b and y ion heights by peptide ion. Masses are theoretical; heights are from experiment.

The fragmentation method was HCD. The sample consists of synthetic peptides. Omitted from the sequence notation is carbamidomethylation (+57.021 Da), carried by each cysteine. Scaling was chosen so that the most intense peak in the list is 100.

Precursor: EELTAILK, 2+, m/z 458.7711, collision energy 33
147.113,56 = y1
259.092,12 = b2
260.197,93 = y2
373.281,24 = y3
444.318,69 = y4
545.366,100 = y5
658.450,46 = y6

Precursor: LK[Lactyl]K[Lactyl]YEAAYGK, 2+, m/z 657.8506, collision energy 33
147.113,13 = y1
204.134,41 = y2
314.207,50 = b2
367.198,44 = y3
403.718,1 = b5++
438.235,24 = y4
439.237,3 = b6++
501.251,3 = y8++
509.272,31 = y5
514.324,24 = b3
601.309,25 = y9++
638.314,27 = y6
677.387,2 = b4
801.378,77 = y7
806.429,1 = b5
877.467,2 = b6
948.504,3 = b7
1001.494,100 = y8
1201.610,14 = y9

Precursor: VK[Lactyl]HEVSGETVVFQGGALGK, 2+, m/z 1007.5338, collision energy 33
147.113,17 = y1
204.134,38 = y2
300.192,28 = b2
317.218,34 = y3
388.255,14 = y4
437.251,100 = b3
445.277,18 = y5
502.298,77 = y6
566.293,98 = b4
630.357,25 = y7
665.362,53 = b5
752.394,13 = b6
777.425,73 = y8
857.942,72 = y17++
876.494,37 = y9
938.458,46 = b8
958.000,7 = y18++
975.562,18 = y10
1039.505,17 = b9
1076.610,16 = y11
1138.574,31 = b10
1205.652,12 = y12
1237.642,37 = b11
1262.674,31 = y13
1349.706,80 = y14
1384.711,14 = b12
1448.774,62 = y15
1577.817,34 = y16
1697.849,8 = b16
1714.876,18 = y17

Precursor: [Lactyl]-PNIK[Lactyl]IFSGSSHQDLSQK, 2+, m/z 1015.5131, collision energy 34
147.113,6 = y1
170.081,20 = b1
284.124,100 = b2
362.203,6 = y3
397.208,58 = b3
590.314,6 = y5
597.324,25 = b4
718.373,9 = y6
1086.517,11 = y10
1173.549,18 = y11
1320.618,27 = y12
1433.702,14 = y13

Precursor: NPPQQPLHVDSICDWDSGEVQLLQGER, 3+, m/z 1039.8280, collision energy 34
175.119,9 = y1
212.103,3 = b2
245.124,11 = y4++
437.214,4 = b4
775.410,7 = b7
801.372,100 = b14++
894.412,43 = b15++
1126.564,5 = b10
1516.739,65 = y13
1601.738,30 = b14
1787.817,6 = b15

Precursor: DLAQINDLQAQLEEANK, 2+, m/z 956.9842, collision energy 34
147.113,14 = y1
229.118,100 = b2
261.156,23 = y2
300.155,47 = b3
332.193,20 = y3
428.214,33 = b4
461.235,30 = y4
541.298,7 = b5
590.278,25 = y5
655.341,4 = b6
703.362,27 = y6
770.368,5 = b7
831.421,13 = y7
883.452,3 = b8
902.458,33 = y8
1030.516,17 = y9
1143.600,15 = y10
1258.627,11 = y11
1372.670,28 = y12
1485.754,12 = y13

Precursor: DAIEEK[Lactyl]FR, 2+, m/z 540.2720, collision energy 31
175.119,11 = y1
187.071,32 = b2
300.155,13 = b3
322.187,13 = y2
326.177,1 = y4++
390.698,1 = y5++
429.198,4 = b4
447.240,5 = y6++
482.759,1 = y7++
522.303,18 = y3
558.241,1 = b5
651.346,49 = y4
758.357,1 = b6
780.389,100 = y5
893.473,22 = y6
905.425,1 = b7
964.510,1 = y7